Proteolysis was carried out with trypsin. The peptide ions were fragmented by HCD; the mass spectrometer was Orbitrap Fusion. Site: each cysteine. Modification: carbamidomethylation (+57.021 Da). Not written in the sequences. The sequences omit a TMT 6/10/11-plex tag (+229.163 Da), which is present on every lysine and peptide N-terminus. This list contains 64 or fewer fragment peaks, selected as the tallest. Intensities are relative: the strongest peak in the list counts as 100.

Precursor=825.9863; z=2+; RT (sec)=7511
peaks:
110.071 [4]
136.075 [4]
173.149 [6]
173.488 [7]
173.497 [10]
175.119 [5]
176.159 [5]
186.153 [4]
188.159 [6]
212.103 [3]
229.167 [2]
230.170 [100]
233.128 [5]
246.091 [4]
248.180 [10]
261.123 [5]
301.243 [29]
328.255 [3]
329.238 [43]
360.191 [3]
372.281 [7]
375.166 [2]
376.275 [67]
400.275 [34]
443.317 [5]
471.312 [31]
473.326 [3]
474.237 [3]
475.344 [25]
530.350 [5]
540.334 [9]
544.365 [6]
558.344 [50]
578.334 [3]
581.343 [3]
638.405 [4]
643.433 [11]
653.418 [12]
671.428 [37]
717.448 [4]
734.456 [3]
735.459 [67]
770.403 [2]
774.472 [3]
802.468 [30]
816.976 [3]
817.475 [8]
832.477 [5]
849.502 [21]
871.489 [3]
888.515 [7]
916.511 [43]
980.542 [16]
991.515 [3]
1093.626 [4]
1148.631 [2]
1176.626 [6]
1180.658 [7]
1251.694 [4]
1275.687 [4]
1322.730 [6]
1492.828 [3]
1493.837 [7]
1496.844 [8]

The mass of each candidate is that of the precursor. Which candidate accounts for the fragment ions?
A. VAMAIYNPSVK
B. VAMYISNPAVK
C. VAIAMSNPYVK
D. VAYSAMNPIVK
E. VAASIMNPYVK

E fits best. Matching the b and y ions to the spectrum gives 8 for A, 9 for B, 13 for C, 8 for D and 19 for E.

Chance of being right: 99%
Ion assignments: immonium Y (136.075), int. NP (212.103), tag ion (230.170), int. PY-CO (233.128), int. MN (246.091), int. PY (261.123), a1 (301.243), b1 (329.238), int. PYV (360.191), a2 (372.281), int. NPY (375.166), y1 (376.275), b2 (400.275), a3 (443.317), b3 (471.312), int. NPYV (474.237), y2 (475.344), a4 (530.350), b4-H2O (540.334), b4 (558.344), y3 (638.405), a5 (643.433), b5-H2O (653.418), b5 (671.428), y4-H2O (717.448), y4 (735.459), a6 (774.472), b6 (802.468), prec-H2O²⁺ (816.976), prec-NH3²⁺ (817.475), y5-NH3 (832.477), y5 (849.502), a7 (888.515), b7 (916.511), y6 (980.542), y7 (1093.626), a9 (1148.631), b9 (1176.626), y8 (1180.658), y9 (1251.694), b10 (1275.687), y10 (1322.730)